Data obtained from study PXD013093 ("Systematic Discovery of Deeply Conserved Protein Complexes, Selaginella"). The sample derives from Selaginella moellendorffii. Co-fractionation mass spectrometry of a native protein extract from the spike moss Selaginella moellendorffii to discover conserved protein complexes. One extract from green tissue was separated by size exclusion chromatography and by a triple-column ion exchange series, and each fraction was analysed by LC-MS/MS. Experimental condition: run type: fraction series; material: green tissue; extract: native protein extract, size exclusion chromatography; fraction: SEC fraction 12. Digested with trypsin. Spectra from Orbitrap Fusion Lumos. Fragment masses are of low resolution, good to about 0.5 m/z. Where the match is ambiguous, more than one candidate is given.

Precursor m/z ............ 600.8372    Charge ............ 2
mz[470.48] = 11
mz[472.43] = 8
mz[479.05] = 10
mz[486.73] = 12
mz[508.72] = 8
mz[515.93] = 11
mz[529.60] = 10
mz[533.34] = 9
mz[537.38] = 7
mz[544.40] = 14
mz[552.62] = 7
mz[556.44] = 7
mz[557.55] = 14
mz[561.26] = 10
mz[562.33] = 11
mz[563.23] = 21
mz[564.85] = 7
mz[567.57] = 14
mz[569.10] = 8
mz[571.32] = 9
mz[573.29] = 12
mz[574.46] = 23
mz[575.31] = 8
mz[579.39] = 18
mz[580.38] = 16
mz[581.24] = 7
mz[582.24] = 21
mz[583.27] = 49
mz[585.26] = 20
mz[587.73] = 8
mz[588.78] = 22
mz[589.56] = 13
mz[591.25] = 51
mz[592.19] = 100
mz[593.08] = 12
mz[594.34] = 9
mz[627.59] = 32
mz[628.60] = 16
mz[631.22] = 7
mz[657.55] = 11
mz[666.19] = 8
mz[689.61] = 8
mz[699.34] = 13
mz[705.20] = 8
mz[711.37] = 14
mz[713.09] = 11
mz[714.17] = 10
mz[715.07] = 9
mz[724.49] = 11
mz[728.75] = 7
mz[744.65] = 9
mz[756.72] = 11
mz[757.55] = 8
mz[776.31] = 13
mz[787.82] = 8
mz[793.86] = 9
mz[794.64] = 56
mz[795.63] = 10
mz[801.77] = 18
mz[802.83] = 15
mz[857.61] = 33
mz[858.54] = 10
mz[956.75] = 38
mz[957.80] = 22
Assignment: IMVTEPELIR (high)
Chemical formula: C53H93N13O16S
Explained intensity: 29%
Bonds covered: 4 of 9
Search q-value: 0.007
Order taken from the database: I1-M2, P6-R10
What each peak is:
mz[470.48] = 11 ?
mz[472.43] = 8 ?
mz[479.05] = 10 ?
mz[486.73] = 12 ?
mz[508.72] = 8 ?
mz[515.93] = 11 ?
mz[529.60] = 10 ?
mz[533.34] = 9 ?
mz[537.38] = 7 ?
mz[544.40] = 14 ?
mz[552.62] = 7 ?
mz[556.44] = 7 b5-H2O
mz[557.55] = 14 ?
mz[561.26] = 10 ?
mz[562.33] = 11 ?
mz[563.23] = 21 ?
mz[564.85] = 7 ?
mz[567.57] = 14 ?
mz[569.10] = 8 ?
mz[571.32] = 9 ?
mz[573.29] = 12 ?
mz[574.46] = 23 b5
mz[575.31] = 8 b5 isotope
mz[579.39] = 18 ?
mz[580.38] = 16 ?
mz[581.24] = 7 ?
mz[582.24] = 21 ?
mz[583.27] = 49 ?
mz[585.26] = 20 ?
mz[587.73] = 8 ?
mz[588.78] = 22 ?
mz[589.56] = 13 ?
mz[591.25] = 51 ?
mz[592.19] = 100 p-H2O^2
mz[593.08] = 12 ?
mz[594.34] = 9 ?
mz[627.59] = 32 y5
mz[628.60] = 16 y5 isotope
mz[631.22] = 7 ?
mz[657.55] = 11 ?
mz[666.19] = 8 ?
mz[689.61] = 8 ?
mz[699.34] = 13 ?
mz[705.20] = 8 ?
mz[711.37] = 14 ?
mz[713.09] = 11 ?
mz[714.17] = 10 ?
mz[715.07] = 9 ?
mz[724.49] = 11 ?
mz[728.75] = 7 ?
mz[744.65] = 9 ?
mz[756.72] = 11 y6
mz[757.55] = 8 ?
mz[776.31] = 13 ?
mz[787.82] = 8 ?
mz[793.86] = 9 ?
mz[794.64] = 56 ?
mz[795.63] = 10 ?
mz[801.77] = 18 ?
mz[802.83] = 15 ?
mz[857.61] = 33 y7
mz[858.54] = 10 y7 isotope
mz[956.75] = 38 y8
mz[957.80] = 22 y8 isotope